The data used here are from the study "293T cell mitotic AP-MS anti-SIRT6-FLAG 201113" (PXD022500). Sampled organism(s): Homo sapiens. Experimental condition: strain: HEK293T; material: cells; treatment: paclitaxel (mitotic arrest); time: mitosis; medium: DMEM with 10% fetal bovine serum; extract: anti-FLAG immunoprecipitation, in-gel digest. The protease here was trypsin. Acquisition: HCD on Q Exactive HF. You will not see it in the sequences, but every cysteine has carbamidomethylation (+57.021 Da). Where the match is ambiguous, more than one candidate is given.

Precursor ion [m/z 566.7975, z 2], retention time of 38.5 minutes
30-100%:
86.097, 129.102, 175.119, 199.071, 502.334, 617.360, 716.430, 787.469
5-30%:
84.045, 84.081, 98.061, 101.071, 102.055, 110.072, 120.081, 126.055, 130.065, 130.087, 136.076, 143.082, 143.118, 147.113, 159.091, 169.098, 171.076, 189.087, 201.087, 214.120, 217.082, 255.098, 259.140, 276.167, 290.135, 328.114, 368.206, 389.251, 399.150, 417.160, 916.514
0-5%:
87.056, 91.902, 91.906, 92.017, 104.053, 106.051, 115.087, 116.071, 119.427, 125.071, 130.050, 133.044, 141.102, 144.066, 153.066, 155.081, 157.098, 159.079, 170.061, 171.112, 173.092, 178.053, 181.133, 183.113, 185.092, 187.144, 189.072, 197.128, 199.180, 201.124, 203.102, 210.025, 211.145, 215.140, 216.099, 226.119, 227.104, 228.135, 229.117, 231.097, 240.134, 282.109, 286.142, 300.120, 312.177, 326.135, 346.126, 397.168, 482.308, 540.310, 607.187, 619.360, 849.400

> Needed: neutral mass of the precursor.
By the relation M = (m/z − 1.00728) × 2, M is 1131.580 Da.

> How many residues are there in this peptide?
Its length is 10 residues.

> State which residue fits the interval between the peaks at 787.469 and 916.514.
Difference 129.045, in line with glutamate (E) (residue mass 129.043).

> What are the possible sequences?
N[Deamidated]TEAVDLITR - 0.99

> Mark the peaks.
[(86.097, "L/I immonium"), (617.360, "y5+"), (787.469, "y7+"), (716.430, "y6+"), (502.334, "y4+"), (175.119, "y1+"), (199.071, "b2-H2O+"), (328.114, "b3-H2O+"), (916.514, "y8+"), (102.055, "E immonium"), (84.045, "E-H2O immonium"), (189.087, "a2+"), (276.167, "y2+"), (217.082, "b2+"), (143.118, "internal AV-CO"), (389.251, "y3+"), (201.087, "internal EA"), (399.150, "b4-H2O+"), (259.140, "y2-NH3+"), (417.160, "b4+"), (215.140, "internal IT"), (201.124, "internal DL-CO"), (187.144, "internal IT-CO"), (231.097, "internal TE"), (346.126, "b3+"), (229.117, "internal DL"), (197.128, "internal IT-H2O"), (286.142, "internal AVD"), (173.092, "internal EA-CO"), (171.112, "internal AV"), (203.102, "internal TE-CO")]

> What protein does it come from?
Large ribosomal subunit protein bL27m (MRPL27, Q9P0M9), residues 110 to 119.

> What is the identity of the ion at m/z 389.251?
That's y3+ at m/z 389.251, in other words the last 3 residues (ITR), charge 1+.

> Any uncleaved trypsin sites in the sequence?
Zero.